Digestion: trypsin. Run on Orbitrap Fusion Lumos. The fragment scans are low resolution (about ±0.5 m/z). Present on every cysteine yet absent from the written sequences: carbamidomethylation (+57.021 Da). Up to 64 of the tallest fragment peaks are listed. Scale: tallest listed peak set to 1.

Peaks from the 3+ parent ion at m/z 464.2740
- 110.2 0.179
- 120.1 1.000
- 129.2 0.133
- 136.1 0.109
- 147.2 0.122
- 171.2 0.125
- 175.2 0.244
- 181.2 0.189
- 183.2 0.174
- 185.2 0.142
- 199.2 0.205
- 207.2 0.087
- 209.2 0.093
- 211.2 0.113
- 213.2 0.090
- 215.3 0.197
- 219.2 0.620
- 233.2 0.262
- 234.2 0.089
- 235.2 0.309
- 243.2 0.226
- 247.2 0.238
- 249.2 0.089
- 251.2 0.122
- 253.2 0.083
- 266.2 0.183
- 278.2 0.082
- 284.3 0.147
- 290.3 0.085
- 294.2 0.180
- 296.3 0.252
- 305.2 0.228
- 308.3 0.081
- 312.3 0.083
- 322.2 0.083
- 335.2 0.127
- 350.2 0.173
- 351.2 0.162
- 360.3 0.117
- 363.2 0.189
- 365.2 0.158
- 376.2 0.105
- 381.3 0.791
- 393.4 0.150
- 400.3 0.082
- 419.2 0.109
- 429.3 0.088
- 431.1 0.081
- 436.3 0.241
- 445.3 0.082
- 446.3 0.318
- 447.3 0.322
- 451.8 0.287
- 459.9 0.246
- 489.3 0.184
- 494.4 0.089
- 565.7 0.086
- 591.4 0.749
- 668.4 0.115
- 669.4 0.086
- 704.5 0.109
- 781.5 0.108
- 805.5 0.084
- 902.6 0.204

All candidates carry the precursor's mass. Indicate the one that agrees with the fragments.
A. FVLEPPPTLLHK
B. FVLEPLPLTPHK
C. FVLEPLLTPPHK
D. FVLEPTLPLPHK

D

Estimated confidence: 99%
Labelled peaks:
ion	m/z
immonium H	110.2
immonium F	120.1
y1	147.2
a2	219.2
b2	247.2
y2-H2O	266.2
y2	284.3
b3	360.3
y3-H2O	363.2
y3	381.3
y8²⁺	451.8
b4	489.3
y4	494.4
y5	591.4
y6	704.5
y7	805.5
y8	902.6